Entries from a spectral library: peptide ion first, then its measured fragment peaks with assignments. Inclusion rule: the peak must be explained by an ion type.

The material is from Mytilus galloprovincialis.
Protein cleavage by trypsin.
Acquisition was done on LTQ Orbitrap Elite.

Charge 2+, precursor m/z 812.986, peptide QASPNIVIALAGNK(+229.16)
'101.0706' '7.9' <a1> / '172.1080' '9.7' <a2>
'182.0927' '14.7' <b2-H2O> / '183.0765' '14.4' <b2-NH3>
'200.1031' '23.1' <b2> / '230.1701' '100.0' <whole tag>
'269.1246' '19.1' <b3-H2O> / '270.1085' '10.0' <b3-NH3>
'281.1232' '5.1' <internal SPN-H2O> / '284.1968' '8.7' <internal VIA>
'287.1351' '17.0' <b3> / '299.1346' '30.4' <internal SPN>
'325.1867' '85.4' <internal PNI> / '327.2023' '6.3' <internal NIV>
'367.1614' '4.1' <b4-NH3> / '376.2757' '37.4' <y1>
'412.2205' '21.8' <internal SPNI> / '424.2551' '21.8' <internal PNIV>
'480.2188' '8.8' <b5-H2O> / '481.2014' '19.0' <b5-NH3>
'490.3192' '20.4' <y2> / '498.2310' '5.0' <b5>
'537.3398' '4.7' <internal PNIVI> / '547.3405' '73.1' <y3>
'593.3030' '8.6' <b6-H2O> / '594.2882' '17.8' <b6-NH3>
'611.3135' '4.1' <b6> / '618.3777' '82.2' <y4>
'731.4619' '52.5' <y5> / '785.4735' '4.7' <y6-NH3>
'802.4996' '88.2' <y6> / '915.5828' '59.7' <y7>
'1014.6499' '39.2' <y8> / '1241.7729' '4.5' <y10>
Confidence: 99%

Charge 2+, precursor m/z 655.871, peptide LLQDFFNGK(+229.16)
'101.0706' '23.9' <Imm-Q> / '120.0810' '100.0' <Imm-F>
'199.1810' '61.0' <a2> / '227.1748' '9.8' <b2>
'230.1706' '79.5' <whole tag> / '355.2346' '2.3' <b3>
'357.1777' '13.7' <internal LQD> / '376.2762' '25.2' <y1>
'391.1616' '10.2' <internal QDF> / '433.2981' '65.6' <y2>
'470.2628' '5.1' <b4> / '530.3130' '13.0' <y3-NH3>
'547.3409' '74.8' <y3> / '677.3832' '9.6' <y4-NH3>
'694.4083' '47.6' <y4> / '841.4768' '24.8' <y5>
'956.5056' '20.1' <y6> / '1067.5367' '12.2' <y7-NH3>
Confidence: 99%

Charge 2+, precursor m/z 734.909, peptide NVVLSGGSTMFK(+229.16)
'145.0607' '1.6' <internal SG> / '171.1492' '1.3' <internal VV-CO>
'173.1286' '1.1' <internal LS-CO> / '185.1650' '7.6' <internal VL-CO>
'186.1239' '100.0' <a2> / '199.1440' '1.2' <internal VV>
'201.1237' '1.9' <internal LS> / '202.0823' '4.0' <internal SGG>
'213.1602' '2.9' <internal VL> / '214.1188' '59.2' <b2>
'230.1703' '20.7' <whole tag> / '285.1923' '1.3' <a3>
'295.1772' '2.0' <b3-H2O> / '296.1606' '2.4' <b3-NH3>
'313.1871' '18.3' <b3> / '315.1663' '1.1' <internal LSGG>
'376.2757' '15.8' <y1> / '523.3444' '22.1' <y2>
'654.3844' '12.7' <y3> / '755.4329' '6.1' <y4>
'842.4648' '4.8' <y5> / '899.4829' '5.9' <y6>
'956.5068' '9.4' <y7> / '1025.5310' '1.7' <y8-H2O>
'1043.5402' '15.2' <y8> / '1156.6229' '5.4' <y9>
'1255.6890' '2.7' <y10>
Confidence: 99%